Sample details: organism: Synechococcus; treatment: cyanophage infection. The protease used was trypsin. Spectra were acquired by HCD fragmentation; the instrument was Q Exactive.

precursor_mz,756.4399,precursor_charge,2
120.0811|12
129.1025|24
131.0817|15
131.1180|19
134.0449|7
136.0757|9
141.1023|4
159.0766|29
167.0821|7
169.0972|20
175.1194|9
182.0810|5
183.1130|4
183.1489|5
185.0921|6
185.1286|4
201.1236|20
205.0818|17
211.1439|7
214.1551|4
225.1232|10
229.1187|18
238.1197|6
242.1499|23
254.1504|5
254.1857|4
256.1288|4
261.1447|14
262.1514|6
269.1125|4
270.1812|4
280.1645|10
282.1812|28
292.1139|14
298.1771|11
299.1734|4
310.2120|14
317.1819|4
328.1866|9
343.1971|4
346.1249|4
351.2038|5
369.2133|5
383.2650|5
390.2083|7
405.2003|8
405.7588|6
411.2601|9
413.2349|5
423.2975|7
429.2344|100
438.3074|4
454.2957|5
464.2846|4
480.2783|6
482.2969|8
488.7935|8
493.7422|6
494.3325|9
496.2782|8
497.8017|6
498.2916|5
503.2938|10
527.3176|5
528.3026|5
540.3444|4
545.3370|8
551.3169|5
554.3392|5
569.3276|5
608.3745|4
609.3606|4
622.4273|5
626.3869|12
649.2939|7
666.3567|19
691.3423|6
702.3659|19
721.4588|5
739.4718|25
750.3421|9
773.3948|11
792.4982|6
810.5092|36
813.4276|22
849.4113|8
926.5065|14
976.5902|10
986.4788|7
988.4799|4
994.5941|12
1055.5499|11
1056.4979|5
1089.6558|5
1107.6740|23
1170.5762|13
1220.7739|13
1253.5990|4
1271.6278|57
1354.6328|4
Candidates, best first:
#1 STKPLVIAPSILSAD - 99%
Theoretical neutral mass: 1510.8607 Da
Intensity explained: 34%
Measured neutral mass: 1510.865 Da
Peptide ends: one end was not made by the enzyme
Stretches of unproven order: S1-K3, P4-L5, P9-S10
Ions assigned: 810.5092 (b8) | 282.1812 (int(IAP)) | 739.4718 (b7) | 1107.6740 (b11) | 702.3659 (y7) | 205.0818 (y2) | 310.2120 (int(PLV)) | 292.1139 (y3) | 994.5941 (b10) | 626.3869 (b6) | 298.1771 (int(PSI)) | 976.5902 (b10-H2O) | 280.1645 (int(PSI-H2O)) | 411.2601 (int(PSIL)) | 494.3325 (int(PLVIA)) | 488.7935 (b10-H2O 2+) | 545.3370 (b11-H2O 2+) | 405.2003 (y4) | 423.2975 (int(PLVI)) | 134.0449 (y1) | 405.7588 (b8 2+) | 238.1197 (int(APS-H2O)) | 792.4982 (b8-H2O) | 497.8017 (b10 2+) | 721.4588 (b7-H2O) | 569.3276 (int(PSILSA)) | 369.2133 (int(IAPS)) | 498.2916 (int(PSILS)) | 554.3392 (b11 2+) | 527.3176 (b5) | 299.1734 (b3-H2O) | 256.1288 (int(APS)) | 609.3606 (b6-NH3) | 438.3074 (int(KPLV)) | 608.3745 (b6-H2O) | 317.1819 (b3)